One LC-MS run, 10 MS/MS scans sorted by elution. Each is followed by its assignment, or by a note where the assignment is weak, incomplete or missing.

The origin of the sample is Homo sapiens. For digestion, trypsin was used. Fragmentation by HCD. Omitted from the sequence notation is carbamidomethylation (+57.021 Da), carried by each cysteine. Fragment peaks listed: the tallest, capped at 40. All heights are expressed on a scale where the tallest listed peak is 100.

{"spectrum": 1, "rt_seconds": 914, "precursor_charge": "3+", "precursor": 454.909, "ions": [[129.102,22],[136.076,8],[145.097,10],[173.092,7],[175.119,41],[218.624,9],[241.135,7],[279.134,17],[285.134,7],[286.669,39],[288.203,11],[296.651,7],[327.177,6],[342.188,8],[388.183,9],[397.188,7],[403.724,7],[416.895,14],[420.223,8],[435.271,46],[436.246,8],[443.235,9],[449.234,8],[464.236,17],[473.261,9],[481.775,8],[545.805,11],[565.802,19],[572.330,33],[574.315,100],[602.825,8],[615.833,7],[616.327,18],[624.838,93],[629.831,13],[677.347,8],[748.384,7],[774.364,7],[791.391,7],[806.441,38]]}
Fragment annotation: 175.119 [y1] | 288.203 [y2] | 435.271 [y3] | 572.330 [y4] | 286.669 [y4^2+] | 806.441 [y6] | 403.724 [y6^2+] | 481.775 [y7^2+] | 545.805 [y8^2+] | 574.315 [y9^2+] | 624.838 [y10^2+] | 416.895 [y10^3+] | 791.391 [b7] | 473.261 [y7-NH3^2+] | 565.802 [y9-NH3^2+] | 615.833 [y10-H2O^2+] | 616.327 [y10-NH3^2+] | 774.364 [b7-NH3] | 449.234 [precursor-NH3^3+] | 285.134 [internal HF] | 342.188 [internal GQR] | 443.235 [internal TGQR]
Proposed peptide: [Carbamyl]-ATGQRPHHFLR, probability 0.99
Source protein: Tryptophan--tRNA ligase, cytoplasmic (WARS1, P23381)
Stretches of unproven order: P6-H7

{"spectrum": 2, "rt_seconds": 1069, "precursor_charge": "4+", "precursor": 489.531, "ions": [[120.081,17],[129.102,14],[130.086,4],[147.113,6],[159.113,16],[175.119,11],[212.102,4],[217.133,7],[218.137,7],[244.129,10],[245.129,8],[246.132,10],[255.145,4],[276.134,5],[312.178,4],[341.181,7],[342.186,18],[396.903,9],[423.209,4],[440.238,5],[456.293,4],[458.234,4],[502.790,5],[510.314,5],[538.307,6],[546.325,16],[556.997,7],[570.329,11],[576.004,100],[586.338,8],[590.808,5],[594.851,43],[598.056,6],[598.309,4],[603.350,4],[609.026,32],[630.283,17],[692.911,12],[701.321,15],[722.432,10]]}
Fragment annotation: 175.119 [y1] | 722.432 [y6] | 546.325 [y10^2+] | 594.851 [y11^2+] | 396.903 [y11^3+] | 692.911 [y13^2+] | 556.997 [y15^3+] | 576.004 [y16^3+] | 609.026 [y17^3+] | 255.145 [y2-NH3] | 586.338 [y11-NH3^2+] | 212.102 [b2-H2O] | 342.186 [internal GQR]
Proposed peptide: [Carbamyl]-SVGQRPVPGVGRPKPQPR, probability 0.90
Source protein: Unconventional myosin-If (MYO1F, O00160)
Stretches of unproven order: Q4-R5, P6-V7, G9-R12, P13-P17

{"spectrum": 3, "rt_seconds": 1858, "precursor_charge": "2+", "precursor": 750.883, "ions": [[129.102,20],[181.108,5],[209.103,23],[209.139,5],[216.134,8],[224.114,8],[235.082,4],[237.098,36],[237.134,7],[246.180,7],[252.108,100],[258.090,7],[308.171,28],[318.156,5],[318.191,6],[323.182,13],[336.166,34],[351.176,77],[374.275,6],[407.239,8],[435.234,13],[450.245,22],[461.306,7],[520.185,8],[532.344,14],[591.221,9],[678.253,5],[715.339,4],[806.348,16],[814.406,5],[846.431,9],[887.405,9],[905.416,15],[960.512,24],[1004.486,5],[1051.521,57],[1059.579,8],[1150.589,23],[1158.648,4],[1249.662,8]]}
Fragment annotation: 246.180 [y2] | 374.275 [y3] | 461.306 [y4] | 532.344 [y5] | 1051.521 [y9] | 1150.589 [y10] | 1249.662 [y11] | 252.108 [b2] | 351.176 [b3] | 450.245 [b4] | 129.102 [y1-H2O] | 224.114 [a2] | 323.182 [a3] | 209.139 [internal HV-CO] | 216.134 [internal SK] | 237.134 [internal HV] | 258.090 [internal PC] | 520.185 [internal PCFD] | 591.221 [internal PCFDA] | 678.253 [internal PCFDAS]
Proposed peptide: [Carbamyl]-AHVVPCFDASKVK, probability 0.99
Source protein: Filamin-A (FLNA, P21333)
Stretches of unproven order: A1-H2, P5-D8, V12-K13

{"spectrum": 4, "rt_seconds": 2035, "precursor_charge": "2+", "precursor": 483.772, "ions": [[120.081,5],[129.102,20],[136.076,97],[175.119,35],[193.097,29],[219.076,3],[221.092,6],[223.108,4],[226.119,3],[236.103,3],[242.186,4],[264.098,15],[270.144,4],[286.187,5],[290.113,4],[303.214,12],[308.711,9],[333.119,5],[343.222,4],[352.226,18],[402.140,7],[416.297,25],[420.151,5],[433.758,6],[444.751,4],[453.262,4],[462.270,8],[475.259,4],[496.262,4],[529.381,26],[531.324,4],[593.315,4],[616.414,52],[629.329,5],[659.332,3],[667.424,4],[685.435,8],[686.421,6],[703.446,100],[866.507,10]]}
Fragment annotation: 175.119 [y1] | 303.214 [y2] | 416.297 [y3] | 529.381 [y4] | 616.414 [y5] | 308.711 [y5^2+] | 703.446 [y6] | 352.226 [y6^2+] | 866.507 [y7] | 433.758 [y7^2+] | 264.098 [b2] | 286.187 [y2-NH3] | 685.435 [y6-H2O] | 686.421 [y6-NH3] | 343.222 [y6-H2O^2+] | 333.119 [b3-H2O] | 420.151 [b4-H2O] | 236.103 [a2] | 475.259 [precursor-NH3^2+] | 242.186 [internal LK] | 136.076 [immonium Y]
Proposed peptide: [Carbamyl]-GYSSLLKR, probability 0.99
Source protein: Probable ATP-dependent RNA helicase DDX5 (DDX5, P17844)
Stretches of unproven order: none

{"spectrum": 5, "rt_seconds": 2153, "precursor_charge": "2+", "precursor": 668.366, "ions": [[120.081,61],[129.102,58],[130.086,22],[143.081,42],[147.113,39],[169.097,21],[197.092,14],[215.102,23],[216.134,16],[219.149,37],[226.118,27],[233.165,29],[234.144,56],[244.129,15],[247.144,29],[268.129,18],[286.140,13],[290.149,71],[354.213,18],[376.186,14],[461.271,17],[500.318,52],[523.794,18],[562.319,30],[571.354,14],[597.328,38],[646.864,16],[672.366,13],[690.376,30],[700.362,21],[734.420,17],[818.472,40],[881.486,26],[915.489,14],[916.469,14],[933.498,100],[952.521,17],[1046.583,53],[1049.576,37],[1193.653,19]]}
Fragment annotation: 147.113 [y1] | 234.144 [y2] | 461.271 [y4] | 562.319 [y5] | 690.376 [y6] | 818.472 [y7] | 933.498 [y8] | 1046.583 [y9] | 523.794 [y9^2+] | 1193.653 [y10] | 597.328 [y10^2+] | 143.081 [b1] | 290.149 [b2] | 129.102 [y1-H2O] | 130.086 [y1-NH3] | 216.134 [y2-H2O] | 672.366 [y6-H2O] | 915.489 [y8-H2O] | 916.469 [y8-NH3] | 244.129 [internal DK] | 376.186 [internal FID] | 120.081 [immonium F]
Proposed peptide: [Carbamyl]-VFIDKQTNLSK, probability 0.99
Stretches of unproven order: N8-L9

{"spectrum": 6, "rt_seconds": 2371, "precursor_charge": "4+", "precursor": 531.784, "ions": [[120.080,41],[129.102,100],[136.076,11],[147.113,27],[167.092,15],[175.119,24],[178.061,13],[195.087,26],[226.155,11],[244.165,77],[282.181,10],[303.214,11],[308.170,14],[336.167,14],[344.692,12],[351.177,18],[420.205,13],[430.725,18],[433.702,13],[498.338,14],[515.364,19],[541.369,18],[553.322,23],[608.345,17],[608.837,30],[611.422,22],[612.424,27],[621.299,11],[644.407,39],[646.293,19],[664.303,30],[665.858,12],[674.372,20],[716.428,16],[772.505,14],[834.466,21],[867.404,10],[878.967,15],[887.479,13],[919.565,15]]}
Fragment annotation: 147.113 [y1] | 303.214 [y2] | 515.364 [y4] | 644.407 [y5] | 772.505 [y6] | 919.565 [y7] | 553.322 [y9^2+] | 674.372 [y11^2+] | 887.479 [y15^2+] | 351.177 [b3] | 664.303 [b6] | 498.338 [y4-NH3] | 608.345 [y10-H2O^2+] | 608.837 [y10-NH3^2+] | 665.858 [y11-NH3^2+] | 878.967 [y15-NH3^2+] | 646.293 [b6-H2O] | 129.102 [a1] | 167.092 [internal GH-CO] | 195.087 [internal GH] | 120.080 [immonium F]
Proposed peptide: [Carbamyl]-LGHPDTLNQGEFKELVRK, probability 0.99
Source protein: Protein S100-A9 (S100A9, P06702)
Stretches of unproven order: L1-H3, P4-T6, N8-Q9, G10-E11, L15-V16

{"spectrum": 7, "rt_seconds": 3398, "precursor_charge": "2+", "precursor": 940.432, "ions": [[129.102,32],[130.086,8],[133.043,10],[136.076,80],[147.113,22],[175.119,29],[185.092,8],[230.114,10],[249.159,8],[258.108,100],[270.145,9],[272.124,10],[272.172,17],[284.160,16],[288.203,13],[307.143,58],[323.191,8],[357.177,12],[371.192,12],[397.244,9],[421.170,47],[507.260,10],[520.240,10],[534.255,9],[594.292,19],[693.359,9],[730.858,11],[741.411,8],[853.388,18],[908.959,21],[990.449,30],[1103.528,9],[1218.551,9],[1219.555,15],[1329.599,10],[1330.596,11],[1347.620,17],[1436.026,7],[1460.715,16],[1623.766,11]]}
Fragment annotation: 147.113 [y1] | 307.143 [y2] | 507.260 [y4] | 594.292 [y5] | 693.359 [y6] | 853.388 [y7] | 990.449 [y8] | 1103.528 [y9] | 1218.551 [y10] | 258.108 [b2] | 421.170 [b3] | 534.255 [b4] | 129.102 [y1-H2O] | 130.086 [y1-NH3] | 1329.599 [y11-NH3] | 230.114 [a2] | 357.177 [internal LQD] | 520.240 [internal YLQD] | 133.043 [immonium C(cam)] | 136.076 [immonium Y] | 1330.596 [y11-NH3 M+1]
Proposed peptide: [Carbamyl]-DVYLQDIHCVSSLCK, probability 0.90
Source protein: Rho GTPase-activating protein 30 (ARHGAP30, Q7Z6I6)
Stretches of unproven order: D1-V2, S12-L13

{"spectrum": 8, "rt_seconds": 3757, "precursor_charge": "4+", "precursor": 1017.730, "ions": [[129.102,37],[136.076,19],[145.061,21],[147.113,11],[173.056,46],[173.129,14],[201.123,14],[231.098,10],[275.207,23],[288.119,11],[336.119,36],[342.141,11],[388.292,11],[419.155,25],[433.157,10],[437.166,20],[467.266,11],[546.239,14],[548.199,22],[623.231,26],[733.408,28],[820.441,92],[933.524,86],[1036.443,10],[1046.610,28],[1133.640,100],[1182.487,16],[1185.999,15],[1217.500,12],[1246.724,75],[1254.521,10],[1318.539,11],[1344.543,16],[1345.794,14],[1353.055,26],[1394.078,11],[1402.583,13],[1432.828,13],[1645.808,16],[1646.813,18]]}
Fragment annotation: 147.113 [y1] | 275.207 [y2] | 388.292 [y3] | 733.408 [y6] | 820.441 [y7] | 933.524 [y8] | 467.266 [y8^2+] | 1046.610 [y9] | 1133.640 [y10] | 1246.724 [y11] | 1345.794 [y12] | 1432.828 [y13] | 173.056 [b1] | 336.119 [b2] | 437.166 [b3] | 623.231 [b5] | 1182.487 [b21^2+] | 1254.521 [b23^2+] | 1318.539 [b24^2+] | 129.102 [y1-H2O] | 419.155 [b3-H2O] | 548.199 [b4-H2O] | 1217.500 [b22-NH3^2+] | 1353.055 [b25-H2O^2+] | 1402.583 [b26-H2O^2+] | 145.061 [a1] | 173.129 [internal SL-CO] | 201.123 [internal SL] | 231.098 [internal TE] | 288.119 [internal TEG] | 433.157 [internal SSEE] | 136.076 [immonium Y]
Proposed peptide: [Carbamyl]-EYTEGLTEAKEDDDGDHSSLQSGQSVISLLSSEELKK, probability 0.90
Source protein: Pro-interleukin-16 (IL16, Q14005)
Stretches of unproven order: E4-G5, L6-Q21, S22-G23, S32-E34

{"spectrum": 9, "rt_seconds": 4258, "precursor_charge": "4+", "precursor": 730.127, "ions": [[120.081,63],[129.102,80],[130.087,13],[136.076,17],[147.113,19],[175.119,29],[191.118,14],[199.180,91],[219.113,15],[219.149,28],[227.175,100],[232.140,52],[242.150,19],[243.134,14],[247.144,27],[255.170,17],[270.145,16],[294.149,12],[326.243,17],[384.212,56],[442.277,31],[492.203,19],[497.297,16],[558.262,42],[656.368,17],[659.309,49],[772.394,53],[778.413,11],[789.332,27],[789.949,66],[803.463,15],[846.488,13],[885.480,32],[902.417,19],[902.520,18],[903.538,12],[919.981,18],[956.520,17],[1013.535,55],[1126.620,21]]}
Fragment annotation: 175.119 [y1] | 232.140 [y2] | 558.262 [y5] | 659.309 [y6] | 772.394 [y7] | 885.480 [y8] | 956.520 [y9] | 1013.535 [y10] | 1126.620 [y11] | 656.368 [y13^2+] | 919.981 [y18^2+] | 227.175 [b2] | 326.243 [b3] | 199.180 [a2] | 191.118 [internal FA-CO] | 219.113 [internal FA] | 219.149 [internal VF-CO] | 242.150 [internal LGA] | 247.144 [internal VF] | 120.081 [immonium F]
Proposed peptide: LLVFATDDGFHFAGDGKLGAILTPNDGR, probability 0.90
Source protein: Integrin beta-2 (ITGB2, P05107)
Stretches of unproven order: F4-F10, H11-D15, G16-K17, P24-D26

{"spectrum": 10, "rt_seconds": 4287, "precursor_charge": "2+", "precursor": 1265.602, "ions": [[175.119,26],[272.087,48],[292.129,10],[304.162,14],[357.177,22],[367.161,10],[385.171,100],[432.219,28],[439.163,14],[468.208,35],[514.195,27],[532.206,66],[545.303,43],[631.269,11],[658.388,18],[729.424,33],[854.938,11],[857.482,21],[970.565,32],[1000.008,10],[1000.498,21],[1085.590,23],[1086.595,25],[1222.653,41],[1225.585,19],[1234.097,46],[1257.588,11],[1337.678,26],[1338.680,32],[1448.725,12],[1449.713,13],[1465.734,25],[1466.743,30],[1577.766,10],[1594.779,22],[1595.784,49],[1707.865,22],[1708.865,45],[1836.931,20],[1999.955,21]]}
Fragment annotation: 175.119 [y1] | 304.162 [y2] | 432.219 [y3] | 545.303 [y4] | 658.388 [y5] | 729.424 [y6] | 857.482 [y7] | 970.565 [y8] | 1085.590 [y9] | 1222.653 [y10] | 1337.678 [y11] | 1465.734 [y12] | 1594.779 [y13] | 1707.865 [y14] | 532.206 [b4] | 1577.766 [y13-NH3] | 514.195 [b4-H2O] | 292.129 [internal YQ] | 357.177 [internal DLQ] | 1086.595 [y9 M+1] | 1338.680 [y11 M+1] | 1466.743 [y12 M+1]
Proposed peptide: [Carbamyl]-N[Deamidated]ELMYQLEQDHDLQAILQER, probability 0.65 / [Carbamyl]-NELMYQ[Deamidated]LEQDHDLQAILQER, probability 0.30
Localization is not certain.
Source protein: ATP-dependent RNA helicase A (DHX9, Q08211)